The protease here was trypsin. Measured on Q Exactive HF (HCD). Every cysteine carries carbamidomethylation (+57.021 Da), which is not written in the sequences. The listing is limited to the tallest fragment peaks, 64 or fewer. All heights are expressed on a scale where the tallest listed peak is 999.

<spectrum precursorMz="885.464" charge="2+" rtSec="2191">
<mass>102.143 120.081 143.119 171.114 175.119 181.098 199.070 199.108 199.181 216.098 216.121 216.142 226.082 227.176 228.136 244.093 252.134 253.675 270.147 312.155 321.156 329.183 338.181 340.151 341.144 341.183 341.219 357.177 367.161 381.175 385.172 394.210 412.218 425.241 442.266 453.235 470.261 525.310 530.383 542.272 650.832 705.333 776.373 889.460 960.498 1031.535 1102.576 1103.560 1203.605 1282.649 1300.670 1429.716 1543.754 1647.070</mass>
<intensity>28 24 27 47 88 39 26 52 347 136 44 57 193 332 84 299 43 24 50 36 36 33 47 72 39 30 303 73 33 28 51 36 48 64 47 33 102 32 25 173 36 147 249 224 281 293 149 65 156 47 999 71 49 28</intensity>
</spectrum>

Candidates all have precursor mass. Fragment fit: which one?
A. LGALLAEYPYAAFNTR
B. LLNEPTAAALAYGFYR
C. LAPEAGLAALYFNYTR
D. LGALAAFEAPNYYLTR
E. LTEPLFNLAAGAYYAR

LLNEPTAAALAYGFYR, option B. Tally of matched b and y ions: 2 for A, 17 for B, 1 for C, 2 for D and 1 for E.

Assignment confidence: 99%
Peak annotations:
| m/z | ion |
|---|---|
| 1300.67 | y12 |
| 199.18 | a2 |
| 227.18 | b2 |
| 341.22 | b3 |
| 244.09 | internal NE |
| 1031.54 | y9 |
| 960.50 | y8 |
| 776.37 | y6 |
| 889.46 | y7 |
| 226.08 | internal NE-18 |
| 542.27 | y4 |
| 1203.61 | y11 |
| 1102.58 | y10 |
| 705.33 | y5 |
| 216.10 | internal NE-28 |
| 470.26 | b4 |
| 175.12 | y1 |
| 228.14 | internal LN |
| 357.18 | internal LNE |
| 1429.72 | y13 |
| 199.11 | internal PT |
| 270.15 | internal PTA |
| 1543.75 | y14 |
| 412.22 | internal PTAAA |
| 1282.65 | y12-18 |
| 171.11 | internal PT-28 |
| 338.18 | y2 |
| 442.27 | a4 |
| 252.13 | internal PTA-18 |
| 181.10 | internal PT-18 |
| 341.14 | internal NEP |
| 650.83 | y12(2+) |
| 321.16 | y2-17 |
| 453.24 | b4-17 |
| 341.18 | internal PTAA |
| 120.08 | immonium F |